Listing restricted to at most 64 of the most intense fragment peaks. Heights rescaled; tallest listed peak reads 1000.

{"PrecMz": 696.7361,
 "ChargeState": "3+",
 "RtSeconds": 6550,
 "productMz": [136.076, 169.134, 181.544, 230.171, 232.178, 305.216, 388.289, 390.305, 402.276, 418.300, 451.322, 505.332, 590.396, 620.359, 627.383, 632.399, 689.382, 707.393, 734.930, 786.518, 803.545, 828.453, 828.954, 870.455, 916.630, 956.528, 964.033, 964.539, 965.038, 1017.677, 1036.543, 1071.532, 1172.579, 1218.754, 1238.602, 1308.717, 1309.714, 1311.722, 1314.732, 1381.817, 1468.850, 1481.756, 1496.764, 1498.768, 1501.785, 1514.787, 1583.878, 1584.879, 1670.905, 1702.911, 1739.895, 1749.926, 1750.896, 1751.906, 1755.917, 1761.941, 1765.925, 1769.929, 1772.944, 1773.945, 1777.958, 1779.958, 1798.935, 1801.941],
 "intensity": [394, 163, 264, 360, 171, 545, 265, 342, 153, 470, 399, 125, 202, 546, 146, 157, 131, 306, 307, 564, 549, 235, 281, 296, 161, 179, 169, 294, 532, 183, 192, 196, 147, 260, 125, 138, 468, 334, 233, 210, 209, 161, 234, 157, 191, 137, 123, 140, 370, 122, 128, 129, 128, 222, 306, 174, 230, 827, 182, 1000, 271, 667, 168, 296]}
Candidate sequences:
1. (tmtpro)-LSDSYSNTLPVRK(tmtpro)	near certain
Calculated monoisotopic mass: 2087.1872 Da | Error: -0.3 ppm | Bonds covered: 9 of 12 | Organism: Mus musculus | Residues whose order the peaks leave open: S6-N7, P10-R12
Ion assignments:
786.518 → y4-NH3
803.545 → y4
620.359 → b3
305.216 → tag ion
418.300 → b1
451.322 → y1
136.076 → immonium Y
1670.905 → y12
390.305 → a1
734.930 → y10++
707.393 → b4
870.455 → b5
1218.754 → y8
1381.817 → y9
1468.850 → y10
590.396 → y2-NH3
1071.532 → b7
1017.677 → y6
916.630 → y5
402.276 → y4++
1172.579 → b8
1584.879 → y11 iso1
689.382 → b4-H2O
505.332 → b2
1583.878 → y11

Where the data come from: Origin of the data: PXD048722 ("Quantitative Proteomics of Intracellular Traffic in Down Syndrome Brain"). The sample was obtained from Mus musculus. Protein cleavage by trypsin. Data were collected on Orbitrap Fusion.